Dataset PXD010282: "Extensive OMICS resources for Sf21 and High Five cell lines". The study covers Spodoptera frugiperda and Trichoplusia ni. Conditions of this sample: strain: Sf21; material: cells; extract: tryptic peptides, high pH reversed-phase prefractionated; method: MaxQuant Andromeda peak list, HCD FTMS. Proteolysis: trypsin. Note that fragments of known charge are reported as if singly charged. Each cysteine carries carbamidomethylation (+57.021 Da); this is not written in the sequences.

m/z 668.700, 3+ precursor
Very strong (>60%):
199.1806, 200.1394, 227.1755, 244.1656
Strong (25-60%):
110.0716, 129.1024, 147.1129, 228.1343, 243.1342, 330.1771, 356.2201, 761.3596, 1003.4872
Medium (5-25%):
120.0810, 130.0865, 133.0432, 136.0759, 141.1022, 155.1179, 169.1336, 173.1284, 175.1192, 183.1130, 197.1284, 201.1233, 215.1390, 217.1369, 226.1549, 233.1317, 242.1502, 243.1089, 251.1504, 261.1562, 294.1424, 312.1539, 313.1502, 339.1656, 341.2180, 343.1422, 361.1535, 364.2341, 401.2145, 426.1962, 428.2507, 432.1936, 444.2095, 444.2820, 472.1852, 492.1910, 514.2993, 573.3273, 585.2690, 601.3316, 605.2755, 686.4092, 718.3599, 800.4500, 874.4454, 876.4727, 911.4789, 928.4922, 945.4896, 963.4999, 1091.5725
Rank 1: NLIIHNNGSIQNIESIPK, probability 99%
Modifications: none | Calculated monoisotopic mass: 2003.0800 Da | Backbone bonds with an ion: 10 of 17 | Residues the ladder does not order: N1-L2, I4-G8, I10-Q11, S15-I16
Ions assigned: y1 = 147.1129, y2 = 244.1656, y4 = 444.2820, y5 = 573.3273, y6 = 686.4092, y7 = 800.4500, b2 = 228.1343, b3 = 341.2180, b8 = 876.4727, b9 = 963.4999, y1-H2O = 129.1024, y1-NH3 = 130.0865, y2-H2O = 226.1549, y8-NH3 = 911.4789, b9-H2O = 945.4896, a2 = 200.1394, int. IIH = 364.2341, int. NIES = 444.2095, imm H = 110.0716